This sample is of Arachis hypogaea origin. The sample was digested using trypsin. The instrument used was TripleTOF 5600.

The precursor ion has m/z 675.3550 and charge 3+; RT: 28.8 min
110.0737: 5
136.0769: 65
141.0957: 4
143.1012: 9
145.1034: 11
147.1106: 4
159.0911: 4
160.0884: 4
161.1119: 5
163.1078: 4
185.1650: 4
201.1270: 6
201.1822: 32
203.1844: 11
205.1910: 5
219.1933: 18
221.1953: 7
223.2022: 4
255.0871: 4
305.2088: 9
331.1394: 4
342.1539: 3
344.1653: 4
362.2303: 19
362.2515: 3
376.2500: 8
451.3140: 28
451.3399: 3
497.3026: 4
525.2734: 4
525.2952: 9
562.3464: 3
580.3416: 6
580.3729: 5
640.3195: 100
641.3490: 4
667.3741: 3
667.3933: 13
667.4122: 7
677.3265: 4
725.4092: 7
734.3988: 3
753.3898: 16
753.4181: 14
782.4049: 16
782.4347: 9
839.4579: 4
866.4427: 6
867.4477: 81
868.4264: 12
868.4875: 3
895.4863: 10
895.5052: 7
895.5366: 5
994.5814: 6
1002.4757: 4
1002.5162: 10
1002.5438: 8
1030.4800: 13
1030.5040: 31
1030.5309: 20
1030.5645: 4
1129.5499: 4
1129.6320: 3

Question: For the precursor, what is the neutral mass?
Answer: 2023.043 Da, i.e. (m/z − 1.00728) × 3.

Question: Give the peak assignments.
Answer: Y immonium 136.0769, intact tag 305.2088, b1 362.2303, y1 451.3140, a2 497.3026, b2 525.2952, y2-H2O 562.3464, b3 640.3195, y3 667.3933, a4 725.4092, b4 753.4181, y4 782.4049, a5 839.4579, b5 867.4477, y5 895.5052, y6 994.5814, a6 1002.5162, b6 1030.5040

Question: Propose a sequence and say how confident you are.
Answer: [+304.2054]-GYDINYVLDSEK[+304.2054]
ID confidence: confident

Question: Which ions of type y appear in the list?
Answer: y1, y3, y4, y5 and y6.

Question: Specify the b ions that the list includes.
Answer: b1, b2, b3, b4, b5 and b6.